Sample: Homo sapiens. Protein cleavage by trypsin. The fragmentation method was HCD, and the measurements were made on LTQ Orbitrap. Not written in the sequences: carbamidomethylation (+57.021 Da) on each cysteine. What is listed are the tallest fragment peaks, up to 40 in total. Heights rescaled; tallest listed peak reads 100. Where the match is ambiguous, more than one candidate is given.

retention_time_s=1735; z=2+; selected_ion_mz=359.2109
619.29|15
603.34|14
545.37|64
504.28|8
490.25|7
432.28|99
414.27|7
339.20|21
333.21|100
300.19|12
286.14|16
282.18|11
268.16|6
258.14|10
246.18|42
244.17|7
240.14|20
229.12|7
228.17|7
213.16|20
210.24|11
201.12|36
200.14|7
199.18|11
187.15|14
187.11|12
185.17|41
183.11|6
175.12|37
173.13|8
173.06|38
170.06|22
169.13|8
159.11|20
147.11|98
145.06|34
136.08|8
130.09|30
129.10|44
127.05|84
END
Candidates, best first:
  GDLVSVK | 99%
PTMs: none
Chemical formula: C31H56N8O11
Theoretical neutral mass: 716.4069 Da
Backbone bonds with an ion: 5 of 6
Source protein: Large ribosomal subunit protein bL9m (MRPL9, Q9BYD2)
Residues the ladder does not order: G1-D2
Explained peaks:
  333.21 y3
  432.28 y4
  147.11 y1
  545.37 y5
  129.10 y1-H2O
  246.18 y2
  185.17 internal-LV-CO
  173.06 b2
  201.12 internal-DL-CO
  145.06 a2
  130.09 y1-NH3
  159.11 internal-VS-CO
  213.16 internal-LV
  286.14 b3
  187.11 internal-VS
  300.19 internal-LVS
  282.18 internal-LVS-H2O
  258.14 a3
  414.27 y4-H2O
  229.12 internal-DL
  228.17 y2-H2O